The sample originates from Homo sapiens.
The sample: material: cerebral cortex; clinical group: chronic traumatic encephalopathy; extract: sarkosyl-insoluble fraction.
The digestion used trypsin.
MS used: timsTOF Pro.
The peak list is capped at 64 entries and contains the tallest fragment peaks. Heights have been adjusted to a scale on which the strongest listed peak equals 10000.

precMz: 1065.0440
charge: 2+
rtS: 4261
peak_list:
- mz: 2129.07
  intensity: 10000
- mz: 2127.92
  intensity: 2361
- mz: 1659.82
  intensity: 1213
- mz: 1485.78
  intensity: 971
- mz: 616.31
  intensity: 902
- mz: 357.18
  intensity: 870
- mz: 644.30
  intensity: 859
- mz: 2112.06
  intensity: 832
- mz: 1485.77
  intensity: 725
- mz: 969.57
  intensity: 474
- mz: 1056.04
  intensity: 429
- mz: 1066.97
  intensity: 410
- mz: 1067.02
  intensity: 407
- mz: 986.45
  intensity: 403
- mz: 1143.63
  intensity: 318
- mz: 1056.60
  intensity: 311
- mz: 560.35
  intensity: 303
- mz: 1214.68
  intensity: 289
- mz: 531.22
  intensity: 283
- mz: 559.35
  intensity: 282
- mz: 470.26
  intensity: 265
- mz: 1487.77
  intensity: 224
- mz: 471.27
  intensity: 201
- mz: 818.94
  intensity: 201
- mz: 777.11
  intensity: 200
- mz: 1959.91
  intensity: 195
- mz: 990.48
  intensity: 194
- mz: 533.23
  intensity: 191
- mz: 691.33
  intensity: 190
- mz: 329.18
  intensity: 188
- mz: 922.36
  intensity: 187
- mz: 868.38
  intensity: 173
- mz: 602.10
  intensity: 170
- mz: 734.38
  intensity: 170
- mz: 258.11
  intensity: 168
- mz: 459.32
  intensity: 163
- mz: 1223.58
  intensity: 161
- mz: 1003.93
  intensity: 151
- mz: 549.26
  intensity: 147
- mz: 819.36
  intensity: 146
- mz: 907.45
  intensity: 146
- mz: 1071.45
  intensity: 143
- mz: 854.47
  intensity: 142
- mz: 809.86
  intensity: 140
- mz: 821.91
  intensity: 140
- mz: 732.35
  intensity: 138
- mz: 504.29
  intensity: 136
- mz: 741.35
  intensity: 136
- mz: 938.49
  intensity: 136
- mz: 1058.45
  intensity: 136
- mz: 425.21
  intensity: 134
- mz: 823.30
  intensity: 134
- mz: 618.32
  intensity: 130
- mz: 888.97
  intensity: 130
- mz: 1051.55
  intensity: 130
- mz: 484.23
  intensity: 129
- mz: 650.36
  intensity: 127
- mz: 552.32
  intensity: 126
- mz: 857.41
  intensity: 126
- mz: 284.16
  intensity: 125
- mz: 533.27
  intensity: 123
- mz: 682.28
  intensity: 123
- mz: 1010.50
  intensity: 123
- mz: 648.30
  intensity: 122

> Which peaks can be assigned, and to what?
559.35 y5+
969.57 y9+
1056.60 y10+ +S
1143.63 y11+ +S
1214.68 y12+ +A
1485.77 y14+ +PC(+71.04)
1659.82 y15+ +C(+71.04)
258.11 b2+ +QE
357.18 b3+ +V
470.26 b4+ +I
644.30 b5+ +C(+71.04)
741.35 b6+ +P
986.45 b8+ +C(+71.04)A
734.38 y14-H2O++
821.91 y15-NH3++
329.18 a3+
616.31 a5+
1056.04 parent-H2O++
2129.07 parent+

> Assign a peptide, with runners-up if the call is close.
QEVIC(+71.04)PC(+71.04)ASSPEALTVAIR (very high, 99%)

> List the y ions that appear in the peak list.
y5, y9, y10, y11, y12, y14 and y15.

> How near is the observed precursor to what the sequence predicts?
The calculated m/z equals 1065.0401; accordingly, the error equals +3.7 ppm.

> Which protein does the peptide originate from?
Disco-interacting protein 2 homolog C (DIP2C, Q9Y2E4), residues 645 to 663.

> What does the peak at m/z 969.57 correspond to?
The ion observed at m/z 969.57 is y9+. It represents the last 9 residues (PEALTVAIR), charge 1+.